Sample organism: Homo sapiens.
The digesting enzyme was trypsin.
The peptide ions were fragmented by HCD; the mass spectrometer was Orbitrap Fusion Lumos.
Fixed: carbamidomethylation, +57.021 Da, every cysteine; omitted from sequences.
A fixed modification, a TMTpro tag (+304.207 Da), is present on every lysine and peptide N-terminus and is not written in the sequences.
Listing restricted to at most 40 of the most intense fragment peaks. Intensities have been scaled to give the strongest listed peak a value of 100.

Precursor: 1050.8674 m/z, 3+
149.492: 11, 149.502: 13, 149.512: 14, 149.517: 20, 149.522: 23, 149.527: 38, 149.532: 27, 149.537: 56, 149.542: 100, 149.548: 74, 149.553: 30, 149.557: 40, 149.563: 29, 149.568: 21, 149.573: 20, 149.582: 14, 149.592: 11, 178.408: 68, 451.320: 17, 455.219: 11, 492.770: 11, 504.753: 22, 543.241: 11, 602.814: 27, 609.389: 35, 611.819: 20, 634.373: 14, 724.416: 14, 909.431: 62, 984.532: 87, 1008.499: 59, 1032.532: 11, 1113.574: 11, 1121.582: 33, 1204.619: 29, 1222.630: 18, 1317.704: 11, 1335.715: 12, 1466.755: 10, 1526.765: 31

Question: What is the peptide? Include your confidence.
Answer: TIDCDVITLMGTPSGTAEPYDGTK
P(correct): 0.99

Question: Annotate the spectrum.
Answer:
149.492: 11 [none], 149.502: 13 [none], 149.512: 14 [none], 149.517: 20 [none], 149.522: 23 [none], 149.527: 38 [none], 149.532: 27 [none], 149.537: 56 [none], 149.542: 100 [none], 149.548: 74 [none], 149.553: 30 [none], 149.557: 40 [none], 149.563: 29 [none], 149.568: 21 [none], 149.573: 20 [none], 149.582: 14 [none], 149.592: 11 [none], 178.408: 68 [none], 451.320: 17 [y1+], 455.219: 11 [none], 492.770: 11 [y6++], 504.753: 22 [none], 543.241: 11 [internal PSGTAE], 602.814: 27 [none], 609.389: 35 [y3+], 611.819: 20 [none], 634.373: 14 [b3+], 724.416: 14 [y4+], 909.431: 62 [b5+], 984.532: 87 [y6+], 1008.499: 59 [b6+], 1032.532: 11 [none], 1113.574: 11 [y7+], 1121.582: 33 [b7+], 1204.619: 29 [b8-H2O+], 1222.630: 18 [b8+], 1317.704: 11 [b9-H2O+], 1335.715: 12 [b9+], 1466.755: 10 [b10+], 1526.765: 31 [y12+]

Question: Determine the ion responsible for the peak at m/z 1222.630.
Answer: The ion b8+ gives the peak at m/z 1222.630; it corresponds to the first 8 residues (TIDCDVIT), charge 1+.

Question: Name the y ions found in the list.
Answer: y1, y3, y4, y6, y7 and y12.

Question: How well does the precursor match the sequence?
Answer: Theoretical m/z 1050.8659; mass error +1.5 ppm.